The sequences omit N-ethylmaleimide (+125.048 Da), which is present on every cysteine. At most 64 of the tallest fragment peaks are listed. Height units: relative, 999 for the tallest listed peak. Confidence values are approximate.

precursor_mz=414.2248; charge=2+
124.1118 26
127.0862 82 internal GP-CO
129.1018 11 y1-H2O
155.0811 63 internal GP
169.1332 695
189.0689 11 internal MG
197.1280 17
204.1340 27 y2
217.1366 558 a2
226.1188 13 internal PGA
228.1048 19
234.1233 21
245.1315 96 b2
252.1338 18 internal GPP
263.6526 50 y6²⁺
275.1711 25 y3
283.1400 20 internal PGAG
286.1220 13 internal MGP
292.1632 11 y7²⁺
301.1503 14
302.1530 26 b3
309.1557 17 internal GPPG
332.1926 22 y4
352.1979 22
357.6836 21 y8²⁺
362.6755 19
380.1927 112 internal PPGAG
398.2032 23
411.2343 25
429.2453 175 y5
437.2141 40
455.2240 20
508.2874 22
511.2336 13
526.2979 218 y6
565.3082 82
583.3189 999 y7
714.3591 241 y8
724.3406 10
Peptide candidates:
1) LMGPPGAGK: secure, 99%
Mods: none | Bond coverage: 7 of 8 | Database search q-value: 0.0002 | Neutral mass: 826.435 Da | Termini: one end was not made by the enzyme

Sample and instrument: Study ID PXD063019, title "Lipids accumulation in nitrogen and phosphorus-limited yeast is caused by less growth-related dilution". Species listed for the study: Yarrowia lipolytica and Rhodotorula toruloides. Experimental condition: strain: IFO0880; material: cells; method: label-free data-dependent acquisition, Orbitrap Fusion Lumos. The digesting enzyme was trypsin. MS2 fragmentation method: HCD.